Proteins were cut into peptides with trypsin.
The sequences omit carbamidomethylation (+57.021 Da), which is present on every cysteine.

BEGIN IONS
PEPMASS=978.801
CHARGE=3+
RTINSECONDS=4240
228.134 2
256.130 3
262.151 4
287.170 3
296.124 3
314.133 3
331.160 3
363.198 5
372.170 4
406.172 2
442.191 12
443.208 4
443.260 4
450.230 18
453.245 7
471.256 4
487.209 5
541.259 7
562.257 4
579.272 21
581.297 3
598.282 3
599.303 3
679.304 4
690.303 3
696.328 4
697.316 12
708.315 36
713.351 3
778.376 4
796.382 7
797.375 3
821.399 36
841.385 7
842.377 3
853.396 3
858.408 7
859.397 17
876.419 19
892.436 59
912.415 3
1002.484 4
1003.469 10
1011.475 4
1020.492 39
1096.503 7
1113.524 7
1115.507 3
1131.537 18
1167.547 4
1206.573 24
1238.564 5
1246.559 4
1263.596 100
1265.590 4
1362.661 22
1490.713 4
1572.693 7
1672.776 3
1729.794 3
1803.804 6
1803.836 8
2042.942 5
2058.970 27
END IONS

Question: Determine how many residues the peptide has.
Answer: A total of 28 residues.

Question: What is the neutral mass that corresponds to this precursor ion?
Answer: The neutral mass is 2933.381 Da, from (m/z − 1.00728) × 3.

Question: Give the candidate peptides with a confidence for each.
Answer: GSGLGVQNYPGTPSEQVGWQAIEESTSR
Assignment confidence: very high
Not ruled out: none

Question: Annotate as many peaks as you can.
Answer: y2 (262.151); y3 (363.198); y4 (450.230); y5 (579.272); y6 (708.315); y7 (821.399); y8 (892.436); y9 (1020.492); y10 (1206.573); y11 (1263.596); y12 (1362.661); y13 (1490.713); y16 (1803.836); y19 (2058.970); b6 (471.256); b8 (713.351); b9 (876.419); b12 (1131.537); b20 (2042.942); y6-H2O (690.303); y9-H2O (1002.484); y9-NH3 (1003.469); y11-NH3 (1246.559); b6-H2O (453.245); b8-NH3 (696.328); b9-H2O (858.408); b9-NH3 (859.397); b12-H2O (1113.524); a6 (443.260); internal VQ (228.134); internal PGT (256.130); internal PSE-H2O (296.124); internal PSE (314.133); internal QNY (406.172); internal PSEQ (442.191); internal PSEQV (541.259); internal PSEQVG (598.282)

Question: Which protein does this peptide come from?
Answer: Altered inheritance of mitochondria protein 21 (SMACR_03393, A0A8S8ZTY2), residues 296 to 323.

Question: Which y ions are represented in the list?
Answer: y2, y3, y4, y5, y6, y7, y8, y9, y10, y11, y12, y13, y16 and y19.

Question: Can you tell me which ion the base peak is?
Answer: Assignment for m/z 1263.596: y11, i.e. the last 11 residues (GWQAIEESTSR), charge 1+.

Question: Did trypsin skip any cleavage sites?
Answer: Missed cleavages: none.